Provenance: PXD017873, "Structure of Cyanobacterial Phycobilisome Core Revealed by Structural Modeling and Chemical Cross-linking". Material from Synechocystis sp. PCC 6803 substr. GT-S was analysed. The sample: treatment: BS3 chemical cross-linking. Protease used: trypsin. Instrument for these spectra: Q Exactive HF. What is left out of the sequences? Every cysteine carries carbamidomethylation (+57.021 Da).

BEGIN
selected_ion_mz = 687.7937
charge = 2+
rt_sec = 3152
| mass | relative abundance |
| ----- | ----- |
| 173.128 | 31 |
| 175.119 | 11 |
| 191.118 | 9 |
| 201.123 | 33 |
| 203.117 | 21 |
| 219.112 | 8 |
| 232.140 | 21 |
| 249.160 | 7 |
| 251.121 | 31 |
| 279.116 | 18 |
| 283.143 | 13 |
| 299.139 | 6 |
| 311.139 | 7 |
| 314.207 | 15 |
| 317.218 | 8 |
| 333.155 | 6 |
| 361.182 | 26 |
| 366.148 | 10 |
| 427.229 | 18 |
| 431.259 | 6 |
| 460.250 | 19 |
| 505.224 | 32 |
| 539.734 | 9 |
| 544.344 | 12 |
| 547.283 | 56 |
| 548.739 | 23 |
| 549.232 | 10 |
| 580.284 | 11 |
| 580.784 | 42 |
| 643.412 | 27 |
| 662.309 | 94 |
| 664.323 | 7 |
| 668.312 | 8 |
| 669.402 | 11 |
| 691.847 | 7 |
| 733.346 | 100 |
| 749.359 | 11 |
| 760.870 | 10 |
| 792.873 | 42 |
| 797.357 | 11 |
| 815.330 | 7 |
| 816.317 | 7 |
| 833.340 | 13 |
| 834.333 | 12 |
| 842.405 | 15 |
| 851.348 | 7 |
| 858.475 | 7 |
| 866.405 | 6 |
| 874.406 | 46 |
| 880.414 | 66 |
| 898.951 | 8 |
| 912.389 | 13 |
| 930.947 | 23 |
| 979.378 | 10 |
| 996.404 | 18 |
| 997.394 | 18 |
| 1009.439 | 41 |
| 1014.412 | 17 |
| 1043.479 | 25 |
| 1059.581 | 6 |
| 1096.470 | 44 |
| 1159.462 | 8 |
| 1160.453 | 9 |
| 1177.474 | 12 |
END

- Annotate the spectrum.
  {"y1": 175.119, "y5": 668.312, "y6": 797.357, "y7": 912.389, "y8": 1009.439, "y8(2+)": 505.224, "y9": 1096.470, "y9(2+)": 548.739, "b2": 279.116, "b3": 366.148, "y9-H2O(2+)": 539.734, "a2": 251.121}

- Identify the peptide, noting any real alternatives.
  FMSPDEFQSMR - 99%
Another precursor seems to contribute: FGQTENSSYYFADSVEGR (3+), giving y2 232.140, b3 333.155, y3 361.182, y4 460.250, y5 547.283, y6 662.309, y7 733.346, b8 851.348, y8 880.414, b9 1014.412, y9 1043.479, b10 1177.474